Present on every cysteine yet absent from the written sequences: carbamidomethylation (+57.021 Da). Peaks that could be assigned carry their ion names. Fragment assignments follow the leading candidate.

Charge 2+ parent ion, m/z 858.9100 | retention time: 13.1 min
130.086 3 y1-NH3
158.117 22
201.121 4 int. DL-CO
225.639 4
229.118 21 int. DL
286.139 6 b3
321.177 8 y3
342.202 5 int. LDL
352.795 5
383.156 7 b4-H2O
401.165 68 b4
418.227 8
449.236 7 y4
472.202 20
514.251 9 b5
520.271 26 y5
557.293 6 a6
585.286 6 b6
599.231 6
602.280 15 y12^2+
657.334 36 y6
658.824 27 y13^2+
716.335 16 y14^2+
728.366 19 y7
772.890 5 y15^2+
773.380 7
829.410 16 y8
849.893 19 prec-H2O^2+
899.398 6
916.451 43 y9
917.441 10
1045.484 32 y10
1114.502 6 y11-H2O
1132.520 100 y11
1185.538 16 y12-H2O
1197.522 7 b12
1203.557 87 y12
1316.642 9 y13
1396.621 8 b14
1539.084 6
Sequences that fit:
#1 GDLDLASESTAHAQSSK (near certain, 99%)
Modified residues: none; Chemical formula: C69H113N21O30; Calculated mass: 1715.7962 Da; Mass error: +5.4 ppm; Intensity explained: 87%; Cleavages seen: 13 of 16

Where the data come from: The sample originates from Homo sapiens. Conditions of this sample: run type: fraction series; strain: HEK293; material: cells; fraction: 08. Precursors were fragmented using HCD.